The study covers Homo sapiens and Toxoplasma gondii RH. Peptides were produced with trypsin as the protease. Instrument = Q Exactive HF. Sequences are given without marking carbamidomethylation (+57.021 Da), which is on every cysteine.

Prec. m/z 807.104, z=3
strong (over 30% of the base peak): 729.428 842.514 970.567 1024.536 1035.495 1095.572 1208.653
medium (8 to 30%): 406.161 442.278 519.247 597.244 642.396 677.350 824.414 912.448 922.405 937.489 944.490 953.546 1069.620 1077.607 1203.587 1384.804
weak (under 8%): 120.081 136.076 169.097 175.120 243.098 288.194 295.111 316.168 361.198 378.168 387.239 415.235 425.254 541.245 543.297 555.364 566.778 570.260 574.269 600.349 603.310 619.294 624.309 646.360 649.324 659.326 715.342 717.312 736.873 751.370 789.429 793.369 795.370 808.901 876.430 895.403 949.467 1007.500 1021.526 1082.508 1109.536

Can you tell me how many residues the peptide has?
It contains 22 residues.

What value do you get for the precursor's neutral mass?
That works out to 2418.290 Da: (m/z − 1.00728) × 3.

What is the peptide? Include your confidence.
{"GCLHEPVEIPAFVQLSSIPGIR": "very high"}

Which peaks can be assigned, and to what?
175.120 y1, 442.278 y4, 555.364 y5, 642.396 y6, 729.428 y7, 842.514 y8, 970.567 y9, 1384.804 y13, 597.244 b5, 793.369 b7, 922.405 b8, 1035.495 b9, 566.778 b10++, 1203.587 b11, 425.254 y4-NH3, 953.546 y9-NH3, 600.349 y11-NH3++, 1007.500 a9, 169.097 int. PA, 316.168 int. PAF, 415.235 int. PAFV, 543.297 int. PAFVQ, 120.081 imm F

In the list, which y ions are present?
y1, y4, y5, y6, y7, y8, y9 and y13.